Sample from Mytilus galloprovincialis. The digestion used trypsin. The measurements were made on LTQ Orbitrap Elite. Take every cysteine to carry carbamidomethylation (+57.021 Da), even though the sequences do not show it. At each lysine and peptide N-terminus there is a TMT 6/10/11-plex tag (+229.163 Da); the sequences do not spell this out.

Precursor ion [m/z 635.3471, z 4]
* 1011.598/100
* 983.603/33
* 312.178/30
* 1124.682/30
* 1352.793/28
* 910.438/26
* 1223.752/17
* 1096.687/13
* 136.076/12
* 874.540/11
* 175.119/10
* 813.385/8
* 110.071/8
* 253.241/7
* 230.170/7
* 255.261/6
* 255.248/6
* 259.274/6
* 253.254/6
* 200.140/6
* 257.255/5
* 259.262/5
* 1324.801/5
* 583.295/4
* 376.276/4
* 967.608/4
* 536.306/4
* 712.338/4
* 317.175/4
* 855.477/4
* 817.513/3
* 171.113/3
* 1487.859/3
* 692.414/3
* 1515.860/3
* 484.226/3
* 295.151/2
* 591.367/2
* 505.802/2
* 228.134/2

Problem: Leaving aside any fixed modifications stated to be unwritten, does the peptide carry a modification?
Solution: Modifications to report: none.

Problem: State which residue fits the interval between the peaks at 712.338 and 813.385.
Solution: The difference is 101.047, which corresponds to threonine (T), residue mass 101.048.

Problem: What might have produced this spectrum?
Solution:
1. TKEGHIVEYIPTEVGDHR, 0.99

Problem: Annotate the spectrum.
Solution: 110.07 (imm H) | 136.08 (imm Y) | 175.12 (y1+) | 230.17 (tag ion) | 295.15 (y2-NH3+) | 312.18 (y2+) | 484.23 (y4+) | 583.30 (y5+) | 712.34 (y6+) | 813.39 (y7+) | 817.51 (b3+) | 874.54 (b4+) | 910.44 (y8+) | 983.60 (a5+) | 1011.60 (b5+) | 1096.69 (a6+) | 1124.68 (b6+) | 1223.75 (b7+) | 1324.80 (a8+) | 1352.79 (b8+) | 1487.86 (a9+) | 1515.86 (b9+)

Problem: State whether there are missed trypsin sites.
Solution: Missed cleavage count: 1; located after K2.

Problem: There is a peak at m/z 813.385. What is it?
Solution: The ion y7+ accounts for m/z 813.385: the last 7 residues (TEVGDHR), charge 1+.